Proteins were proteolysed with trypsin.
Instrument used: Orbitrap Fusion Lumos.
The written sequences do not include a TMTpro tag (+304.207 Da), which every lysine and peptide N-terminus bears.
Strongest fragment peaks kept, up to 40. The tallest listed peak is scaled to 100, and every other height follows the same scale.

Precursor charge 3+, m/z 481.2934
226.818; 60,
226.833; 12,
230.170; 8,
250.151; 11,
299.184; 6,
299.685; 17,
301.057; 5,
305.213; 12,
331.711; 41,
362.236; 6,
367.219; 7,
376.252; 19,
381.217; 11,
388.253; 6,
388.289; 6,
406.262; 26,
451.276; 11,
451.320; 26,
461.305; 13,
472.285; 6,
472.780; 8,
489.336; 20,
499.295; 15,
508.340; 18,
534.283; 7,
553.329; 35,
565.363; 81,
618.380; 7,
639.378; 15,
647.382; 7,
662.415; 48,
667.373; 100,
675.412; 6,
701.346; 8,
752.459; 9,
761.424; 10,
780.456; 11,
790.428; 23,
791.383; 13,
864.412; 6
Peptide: TFNIPGGK
Probability correct: 99%
Runners-up: none in contention
Modified residues: only the fixed ones
Molecular formula: C54[13C]14H110N12[15N]4O17
Calculated monoisotopic mass: 1440.8586 Da
Error: -0.2 ppm
Matched intensity: 57%
Cleavages seen: 7 of 7
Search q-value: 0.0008
Neutral mass: 1440.858 Da
Residues whose order the peaks leave open: none
Labelled peaks: 451.320: y1; 508.340: y2; 565.363: y3; 662.415: y4; 331.711: y4(2+); 388.253: y5(2+); 406.262: b1; 553.329: b2; 667.373: b3; 780.456: b4; 639.378: a3; 752.459: a4; 305.213: cleaved tag